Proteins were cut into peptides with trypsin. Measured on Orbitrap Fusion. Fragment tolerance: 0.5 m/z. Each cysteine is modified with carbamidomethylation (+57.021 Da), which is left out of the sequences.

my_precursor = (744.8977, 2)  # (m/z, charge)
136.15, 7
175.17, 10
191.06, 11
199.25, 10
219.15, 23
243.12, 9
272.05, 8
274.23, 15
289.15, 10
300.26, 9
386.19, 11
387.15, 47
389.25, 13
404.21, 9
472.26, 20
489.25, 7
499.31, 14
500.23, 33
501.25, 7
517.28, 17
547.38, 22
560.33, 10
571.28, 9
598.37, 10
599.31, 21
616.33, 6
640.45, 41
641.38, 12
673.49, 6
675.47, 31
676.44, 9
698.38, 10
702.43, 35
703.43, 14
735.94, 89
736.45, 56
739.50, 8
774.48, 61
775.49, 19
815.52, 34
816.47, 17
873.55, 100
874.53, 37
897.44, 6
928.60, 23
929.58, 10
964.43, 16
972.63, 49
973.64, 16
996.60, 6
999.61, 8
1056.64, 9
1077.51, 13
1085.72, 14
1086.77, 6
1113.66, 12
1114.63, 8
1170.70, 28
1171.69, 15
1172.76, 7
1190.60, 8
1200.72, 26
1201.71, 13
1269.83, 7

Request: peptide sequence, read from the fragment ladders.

Neutral mass 1487.781 Da (precursor m/z 744.8977, 2+).

y ions read from the C-terminal end; the starting point is water plus a proton (19.018):
y1 175.17: +156.15 = R
y3 389.25: +214.08 = perhaps D + V, or L/I + T (order unknown)
y5 547.38: +158.13 = perhaps A + S, or G + T (order unknown)
y6 675.47: +128.09 = K/Q
y7 774.48: +99.01 = V
y8 873.55: +99.07 = V
y9 972.63: +99.08 = V
y10 1085.72: +113.09 = L/I
y11 1200.72: +115.00 = D
From the end of the y ladder to the whole peptide (MH+): 288.07 = perhaps C(+57.02) + K/Q (order unknown)

b series | from N-terminus | start H+ (1.007):
b2 289.15: +288.14 = perhaps C(+57.02) + K/Q (order unknown)
b3 404.21: +115.06 = D
b4 517.28: +113.07 = L/I
b5 616.33: +99.05 = V
b ion 999.61: +383.28 = a gap, not read here

Between the cleavages of b 999.61 and y 547.38, by the precursor mass: 57.19 = G
Between the cleavages of b 999.61 and y 389.25, by the precursor mass: 100.94 = T

That gives [288.14 Da]DLVVV(K/Q)GT[214.08 Da]R; these steps do not settle the rest. I and L are not distinguished.

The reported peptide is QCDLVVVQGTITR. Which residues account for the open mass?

288.14 = QC[Carbamidomethyl] (calculated 288.089)
214.08 = IT (calculated 214.132)
Total: 1487.777 Da calculated, 1487.781 Da from the precursor.

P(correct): 99%
Assigned peaks: 175.17 y1, 272.05 b2-NH3, 289.15 b2, 386.19 b3-H2O, 387.15 b3-NH3, 389.25 y3, 404.21 b3, 472.26 y4-H2O, 489.25 a4, 499.31 b4-H2O, 500.23 b4-NH3, 501.25 b4-NH3 M+1, 517.28 b4, 547.38 y5, 598.37 b5-H2O, 599.31 b5-NH3, 616.33 b5, 675.47 y6, 676.44 y6 M+1, 698.38 b6-NH3, 735.94 precursor-H2O++, 774.48 y7, 775.49 y7 M+1, 873.55 y8, 874.53 y8 M+1, 972.63 y9, 973.64 y9 M+1, 999.61 b9, 1085.72 y10, 1086.77 y10 M+1, 1200.72 y11, 1201.71 y11 M+1